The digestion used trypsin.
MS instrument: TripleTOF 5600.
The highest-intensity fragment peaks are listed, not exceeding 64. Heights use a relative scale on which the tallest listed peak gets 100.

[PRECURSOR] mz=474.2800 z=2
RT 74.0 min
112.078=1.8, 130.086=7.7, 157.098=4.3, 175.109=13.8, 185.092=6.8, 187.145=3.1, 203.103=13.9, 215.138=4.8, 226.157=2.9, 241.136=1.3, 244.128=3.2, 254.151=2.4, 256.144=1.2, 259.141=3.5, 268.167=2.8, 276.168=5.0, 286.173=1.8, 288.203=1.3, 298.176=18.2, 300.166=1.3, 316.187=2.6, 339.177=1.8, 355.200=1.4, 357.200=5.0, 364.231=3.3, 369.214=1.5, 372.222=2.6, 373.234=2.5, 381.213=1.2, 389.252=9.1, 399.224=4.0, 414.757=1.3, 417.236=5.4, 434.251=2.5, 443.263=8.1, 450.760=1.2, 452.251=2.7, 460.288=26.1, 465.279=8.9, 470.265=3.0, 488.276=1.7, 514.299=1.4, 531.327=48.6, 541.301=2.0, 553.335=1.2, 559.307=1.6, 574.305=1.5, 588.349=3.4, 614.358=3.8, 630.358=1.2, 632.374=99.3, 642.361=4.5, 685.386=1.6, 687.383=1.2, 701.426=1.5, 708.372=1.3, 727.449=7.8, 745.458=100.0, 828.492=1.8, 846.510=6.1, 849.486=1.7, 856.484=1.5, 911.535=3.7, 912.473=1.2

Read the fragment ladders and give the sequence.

The precursor at m/z 474.2800, charge 2+, has a neutral mass of 946.545 Da.

We read the y series from the C-terminus, starting from water plus a proton (19.018):
y2 276.168: +257.150 = a gap (could be E + K, or R + T, in either order)
y3 389.252: +113.084 = L/I
y4 460.288: +71.036 = A
y5 531.327: +71.039 = A
y6 632.374: +101.047 = T
y7 745.458: +113.084 = L/I
y8 846.510: +101.052 = T
Subtracting the last y ion from MH+: 101.04 = T

From a start of one proton (1.007), the b ions read from the N-terminal end:
b2 203.103: +202.096 = a gap (could be A + M, or C + V, or T + T, in either order)
b3 316.187: +113.084 = L/I
b4 417.236: +101.049 = T
b5 488.276: +71.040 = A
b6 559.307: +71.031 = A
MH+ - H2O - last b ion: 370.24 = residues not identified by this step

Reading, N- to C-terminus: TTLTAAL[257.150 Da] (unresolved stretches are given as masses). Read L as L or I.

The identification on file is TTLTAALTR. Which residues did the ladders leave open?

257.150 = TR (calculated 257.149)
Total: 946.545 Da calculated, 946.545 Da from the precursor.

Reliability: 0.99
Ions assigned: 276.17 is y_2, 389.25 is y_3, 460.29 is y_4, 531.33 is y_5, 632.37 is y_6, 745.46 is y_7, 373.23 is y_7++, 846.51 is y_8, 203.10 is b_2, 316.19 is b_3, 417.24 is b_4, 488.28 is b_5, 559.31 is b_6, 259.14 is y_2-NH3, 372.22 is y_3-NH3, 443.26 is y_4-NH3, 514.30 is y_5-NH3, 614.36 is y_6-H2O, 727.45 is y_7-H2O, 364.23 is y_7-H2O++, 828.49 is y_8-H2O, 414.76 is y_8-H2O++, 185.09 is b_2-H2O, 298.18 is b_3-H2O, 399.22 is b_4-H2O, 470.27 is b_5-H2O, 541.30 is b_6-H2O, 175.11 is a_2, 465.28 is prec-H2O++, 187.15 is int. TL-CO, 215.14 is int. TL, 244.13 is int. TAA